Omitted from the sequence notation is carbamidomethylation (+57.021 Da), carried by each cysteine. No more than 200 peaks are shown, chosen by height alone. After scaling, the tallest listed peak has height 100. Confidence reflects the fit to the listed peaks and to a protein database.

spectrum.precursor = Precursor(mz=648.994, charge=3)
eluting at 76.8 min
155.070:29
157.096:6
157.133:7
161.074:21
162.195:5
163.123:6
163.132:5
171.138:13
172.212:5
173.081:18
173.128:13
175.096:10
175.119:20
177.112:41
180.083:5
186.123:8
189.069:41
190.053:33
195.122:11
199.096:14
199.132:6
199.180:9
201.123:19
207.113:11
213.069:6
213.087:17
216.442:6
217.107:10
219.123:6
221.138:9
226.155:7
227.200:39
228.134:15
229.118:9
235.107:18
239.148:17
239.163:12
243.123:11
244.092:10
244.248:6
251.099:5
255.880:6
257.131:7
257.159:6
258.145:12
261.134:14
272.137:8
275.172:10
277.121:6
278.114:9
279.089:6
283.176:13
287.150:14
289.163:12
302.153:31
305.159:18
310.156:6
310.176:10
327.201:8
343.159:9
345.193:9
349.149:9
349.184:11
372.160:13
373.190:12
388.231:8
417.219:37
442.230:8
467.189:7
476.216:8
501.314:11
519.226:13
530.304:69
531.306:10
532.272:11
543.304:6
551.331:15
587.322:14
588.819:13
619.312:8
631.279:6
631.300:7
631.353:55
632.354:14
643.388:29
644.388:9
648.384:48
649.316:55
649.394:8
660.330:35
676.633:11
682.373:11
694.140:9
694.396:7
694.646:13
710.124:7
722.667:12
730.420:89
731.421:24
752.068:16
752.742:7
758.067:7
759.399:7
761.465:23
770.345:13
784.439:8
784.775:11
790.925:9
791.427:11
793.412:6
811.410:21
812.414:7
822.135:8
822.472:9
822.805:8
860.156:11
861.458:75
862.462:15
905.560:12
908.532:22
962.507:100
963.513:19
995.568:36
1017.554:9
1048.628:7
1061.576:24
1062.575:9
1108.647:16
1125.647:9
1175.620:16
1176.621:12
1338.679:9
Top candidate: GMLAYAYNVTMSLIQNR - 99%
Mods: none
Calculated mass: 1943.9597 Da
Share of listed intensity explained: 34%
Bond coverage: 14 of 16
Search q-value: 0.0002
Source protein: 26S proteasome non-ATPase regulatory subunit 1 (Rpn2, Q9V3P6)
Observed mass: 1943.960 Da
Marked peaks:
175.119  y1 +R
289.163  y2 +N
417.219  y3 +Q
530.304  y4 +I
643.388  y5 +L
730.420  y6 +S
861.458  y7 +M
962.507  y8 +T
1061.576  y9 +V
1175.620  y10 +N
1338.679  y11 +Y
189.069  b2 +GM
302.153  b3 +L
373.190  b4 +A
272.137  y2-NH3
161.074  a2
345.193  a4
349.149  int. AYN
531.306  y4 M+1
644.388  y5 M+1
731.421  y6 M+1
862.462  y7 M+1
963.513  y8 M+1
1062.575  y9 M+1
1176.621  y10 M+1

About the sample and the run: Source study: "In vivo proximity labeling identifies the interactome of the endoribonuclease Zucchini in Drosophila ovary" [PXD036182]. Taxon: Drosophila melanogaster. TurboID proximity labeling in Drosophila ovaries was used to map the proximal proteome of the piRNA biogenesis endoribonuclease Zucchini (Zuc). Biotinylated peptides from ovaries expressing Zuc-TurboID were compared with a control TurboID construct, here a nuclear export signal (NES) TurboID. Experimental condition: material: ovary; extract: streptavidin-enriched biotinylated peptides. enzyme=trypsin. The instrument was Orbitrap Eclipse, and the fragmentation method was HCD.